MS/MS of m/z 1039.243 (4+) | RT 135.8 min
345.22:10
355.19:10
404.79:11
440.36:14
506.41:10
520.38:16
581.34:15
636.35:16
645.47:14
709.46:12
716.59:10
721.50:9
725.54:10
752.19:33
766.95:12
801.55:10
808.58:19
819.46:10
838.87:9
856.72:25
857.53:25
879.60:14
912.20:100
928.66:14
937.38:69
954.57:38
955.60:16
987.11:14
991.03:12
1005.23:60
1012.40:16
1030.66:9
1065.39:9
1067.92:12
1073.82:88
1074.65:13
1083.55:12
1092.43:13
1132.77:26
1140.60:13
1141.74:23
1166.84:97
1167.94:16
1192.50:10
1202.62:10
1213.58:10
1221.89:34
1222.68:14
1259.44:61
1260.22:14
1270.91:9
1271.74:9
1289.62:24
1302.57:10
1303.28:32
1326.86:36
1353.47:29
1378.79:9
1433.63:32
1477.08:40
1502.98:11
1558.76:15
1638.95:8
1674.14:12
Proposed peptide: [+229.1629]-DVHQVAC[+57.0215]YSC[+57.0215]TSGQWSSVC[+57.0215]PLPAGHGEPGIAVLDNR, almost certain, 99%
Molecular formula: C174[13C]4H274N51[15N]O57S3
Calculated monoisotopic mass: 4152.9407 Da
Share of listed intensity explained: 74%
Backbone bonds with an ion: 19 of 35
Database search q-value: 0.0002
Organism: Homo sapiens
Residues the ladder does not order: V2-H3, G13-Q14, S16-V18, P20-L21, P22-H25, P28-R36
Labelled peaks: b14^2 (912.20) | y22^2 (1166.84) | y21^2 (1073.82) | y18^2 (937.38) | y24^2 (1259.44) | b15^2 (1005.23) | y28^2 (1477.08) | y9 (954.57) | b21^2 (1326.86) | b19^2 (1221.89) | y15^2 (752.19) | y27^2 (1433.63) | y26^2 (1353.47) | b18-18^2 (1132.77) | b9 (1289.62) | b18^2 (1141.74) | b5 (808.58) | b7^2 (520.38) | y9 isotope (955.60) | b3 (581.34) | b9^2 (645.47) | b6^2 (440.36) | b6 (879.60) | y11 (1140.60) | y31^2 (1674.14) | b4 (709.46) | y10 (1083.55) | y15 (1502.98) | b5^2 (404.79) | y25^2 (1302.57) | b12^2 (819.46) | b4^2 (355.19) | b10^2 (725.54) | b1 (345.22) | b8 (1202.62) | y35^3 (1270.91)

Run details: The sample was obtained from Homo sapiens. The sample: run type: fraction series; strain: Jurkat; material: cells; health: T-cell acute lymphoblastic leukemia cell line; time: 4 hours; tmt channels: vehicle (DMSO) x3, ALV1 1 µM, ALV2 1 µM; fraction: 22. Proteins were proteolysed with trypsin. Peptides were fragmented with CID and the spectra were recorded on Orbitrap Fusion Lumos. Fragments were measured at unit resolution, so match them within 0.5 m/z.